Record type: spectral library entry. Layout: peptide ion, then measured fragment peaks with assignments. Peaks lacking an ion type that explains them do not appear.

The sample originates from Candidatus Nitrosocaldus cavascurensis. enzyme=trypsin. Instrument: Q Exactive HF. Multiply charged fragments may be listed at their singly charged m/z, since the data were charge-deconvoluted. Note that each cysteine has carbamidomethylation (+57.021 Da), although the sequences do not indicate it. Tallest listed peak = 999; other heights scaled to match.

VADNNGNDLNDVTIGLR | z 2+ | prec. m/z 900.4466
171.113 : 178 [b2]
175.119 : 194 [y1]
230.076 : 87 [internal DN]
286.139 : 113 [b3]
345.224 : 999 [y3]
400.182 : 90 [b4]
458.308 : 292 [y4]
497.200 : 156 [b5-17]
514.224 : 128 [b5]
559.356 : 943 [y5]
658.423 : 533 [y6]
773.452 : 395 [y7]
887.492 : 675 [y8]
1000.577 : 583 [y9]
1115.604 : 511 [y10]
1229.640 : 335 [y11]
1286.675 : 436 [y12]
1400.710 : 122 [y13]
Estimated probability: 0.99